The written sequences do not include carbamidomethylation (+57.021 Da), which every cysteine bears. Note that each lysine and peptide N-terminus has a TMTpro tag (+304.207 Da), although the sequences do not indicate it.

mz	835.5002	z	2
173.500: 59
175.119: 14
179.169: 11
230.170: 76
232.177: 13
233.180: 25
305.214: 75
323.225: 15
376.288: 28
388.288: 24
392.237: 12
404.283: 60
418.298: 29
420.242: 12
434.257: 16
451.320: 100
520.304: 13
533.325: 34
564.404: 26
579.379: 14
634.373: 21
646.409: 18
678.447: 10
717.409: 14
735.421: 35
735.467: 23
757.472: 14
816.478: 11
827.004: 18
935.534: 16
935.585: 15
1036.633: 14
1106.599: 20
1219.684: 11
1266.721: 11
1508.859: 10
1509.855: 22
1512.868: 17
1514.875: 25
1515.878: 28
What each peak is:
m/z 451.320: y1
m/z 305.214: intact tag
m/z 404.283: b1
m/z 735.421: b4
m/z 533.325: b2
m/z 376.288: a1
m/z 564.404: y2
m/z 735.467: y4
m/z 634.373: b3
m/z 1106.599: b8
m/z 935.534: b6
m/z 935.585: y6
m/z 1036.633: y7
m/z 717.409: b4-18
m/z 816.478: b5-18
m/z 1266.721: y9
m/z 1219.684: b9
m/z 678.447: y3
Interpretation: VETTVTGNIK, 99%
Calculated monoisotopic mass: 1668.9907 Da | Bond coverage: 8 of 9 | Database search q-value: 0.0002 | Precursor neutral mass: 1668.986 Da

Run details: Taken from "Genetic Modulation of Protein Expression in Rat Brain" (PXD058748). Source organism: Rattus norvegicus. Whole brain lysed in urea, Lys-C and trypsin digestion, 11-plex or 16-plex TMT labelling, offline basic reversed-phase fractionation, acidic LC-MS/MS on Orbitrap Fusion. Experimental condition: material: whole brain. Proteins were proteolysed with trypsin. Acquisition: HCD on Orbitrap Fusion.